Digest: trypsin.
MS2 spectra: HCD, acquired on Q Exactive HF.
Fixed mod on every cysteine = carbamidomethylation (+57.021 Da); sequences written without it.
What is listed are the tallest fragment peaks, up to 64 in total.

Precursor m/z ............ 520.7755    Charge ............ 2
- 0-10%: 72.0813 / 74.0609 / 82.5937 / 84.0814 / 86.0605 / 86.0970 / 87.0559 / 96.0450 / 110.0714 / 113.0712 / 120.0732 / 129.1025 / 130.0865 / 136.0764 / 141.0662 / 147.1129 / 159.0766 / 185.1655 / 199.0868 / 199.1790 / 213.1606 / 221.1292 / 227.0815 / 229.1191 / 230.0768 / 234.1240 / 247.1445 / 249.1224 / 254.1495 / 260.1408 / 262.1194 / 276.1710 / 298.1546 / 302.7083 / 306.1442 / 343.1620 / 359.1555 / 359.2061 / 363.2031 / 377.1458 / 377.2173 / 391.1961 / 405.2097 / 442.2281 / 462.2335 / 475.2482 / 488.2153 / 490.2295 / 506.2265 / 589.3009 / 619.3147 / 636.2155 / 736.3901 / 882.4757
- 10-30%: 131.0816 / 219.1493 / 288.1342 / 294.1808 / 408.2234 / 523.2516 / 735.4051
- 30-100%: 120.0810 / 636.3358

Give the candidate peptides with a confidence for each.
- GTFVLDNFK [very high, 99%]

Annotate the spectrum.
immonium V 72.08, immonium T 74.06, immonium K-NH3 84.08, immonium L/I 86.10, immonium N 87.06, immonium F 120.08, y1-H2O 129.10, y1-NH3 130.09, a2 131.08, b2-H2O 141.07, y1 147.11, b2 159.08, VL-CO internal 185.17, VL internal 213.16, FV-CO internal 219.15, TF-CO internal 221.13, LD internal 229.12, DN internal 230.08, NF-CO internal 234.12, FV internal 247.14, TF internal 249.12, NF internal 262.12, y2-H2O 276.17, b3-H2O 288.13, y2 294.18, b3 306.14, LDN internal 343.16, DNF internal 377.15, a4 377.22, y3-NH3 391.20, b4 405.21, y3 408.22, VLDN internal 442.23, LDNF internal 490.23, y4-NH3 506.23, y4 523.25, y5-NH3 619.31, y5 636.34, y6 735.41, y7 882.48

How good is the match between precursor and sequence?
Taking 520.7742 as the calculated m/z, the error equals +2.5 ppm.